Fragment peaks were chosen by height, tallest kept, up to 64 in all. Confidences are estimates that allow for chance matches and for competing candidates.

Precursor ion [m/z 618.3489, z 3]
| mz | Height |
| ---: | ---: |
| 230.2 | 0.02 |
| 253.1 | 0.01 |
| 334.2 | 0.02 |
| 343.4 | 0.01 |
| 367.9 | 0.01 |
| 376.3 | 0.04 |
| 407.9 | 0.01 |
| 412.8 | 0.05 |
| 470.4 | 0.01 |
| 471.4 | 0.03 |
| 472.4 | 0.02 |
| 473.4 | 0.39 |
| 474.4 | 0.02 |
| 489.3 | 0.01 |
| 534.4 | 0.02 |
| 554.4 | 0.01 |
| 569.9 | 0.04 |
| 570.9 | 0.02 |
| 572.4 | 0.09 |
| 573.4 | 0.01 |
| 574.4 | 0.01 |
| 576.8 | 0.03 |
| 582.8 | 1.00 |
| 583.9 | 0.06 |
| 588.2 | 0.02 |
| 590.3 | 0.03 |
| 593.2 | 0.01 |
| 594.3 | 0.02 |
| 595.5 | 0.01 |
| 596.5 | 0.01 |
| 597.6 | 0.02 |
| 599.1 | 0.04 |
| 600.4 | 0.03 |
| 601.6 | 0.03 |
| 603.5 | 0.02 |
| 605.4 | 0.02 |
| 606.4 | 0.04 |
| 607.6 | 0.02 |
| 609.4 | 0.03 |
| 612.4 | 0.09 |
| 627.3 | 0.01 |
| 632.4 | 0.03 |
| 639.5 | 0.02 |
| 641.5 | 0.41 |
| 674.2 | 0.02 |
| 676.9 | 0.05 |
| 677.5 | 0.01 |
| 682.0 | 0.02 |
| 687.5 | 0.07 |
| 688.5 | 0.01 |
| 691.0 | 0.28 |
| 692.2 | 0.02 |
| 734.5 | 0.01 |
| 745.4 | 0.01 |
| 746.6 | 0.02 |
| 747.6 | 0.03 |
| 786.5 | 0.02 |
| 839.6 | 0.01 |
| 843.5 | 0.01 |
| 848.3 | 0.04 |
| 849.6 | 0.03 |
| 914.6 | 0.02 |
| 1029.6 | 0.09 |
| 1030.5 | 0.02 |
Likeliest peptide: [+229.1629]-IQPAFGADHDVPK[+229.1629] - 0.99
Modified residues: a TMT 6/10/11-plex tag on the N-terminus and a TMT 6/10/11-plex tag on K13
Error: -0.0 ppm
Matched intensity: 46%
From protein: DNA excision repair protein ERCC-6 (ERCC6, Q03468)
Measured neutral mass: 1852.025 Da
Order not shown by the fragments: I1-Q2, P3-A4, G6-A7
Peak labels: y1 = 376.3, y5^2 = 412.8, b2 = 471.4, y2 = 473.4, y2 M+1 = 474.4, y3 = 572.4, y3 M+1 = 573.4, parent-H2O^3 = 612.4, b10-H2O^2 = 632.4, b4 = 639.5, b10^2 = 641.5, y4 = 687.5, y4 M+1 = 688.5, b11^2 = 691.0, b5 = 786.5, b7 = 914.6, b8 = 1029.6, b8 M+1 = 1030.5

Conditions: Sample origin: Homo sapiens. Urea lysis, reduction/alkylation, methanol/chloroform precipitation, LysC/trypsin digestion, TMT 11-plex labelling, high-pH reversed-phase fractionation into 24 pooled fractions; nanoLC 190 min gradient on Orbitrap Fusion Lumos. Sample conditions: run type: fraction series; strain: Jurkat; material: cells; health: T-cell acute lymphoblastic leukemia cell line; time: 4 hours; tmt channels: vehicle (DMSO) x3, ALV1 1 µM, ALV2 1 µM; fraction: 22. The digestion used trypsin. Acquisition: CID on Orbitrap Fusion Lumos. The fragment scans are low resolution (about ±0.5 m/z).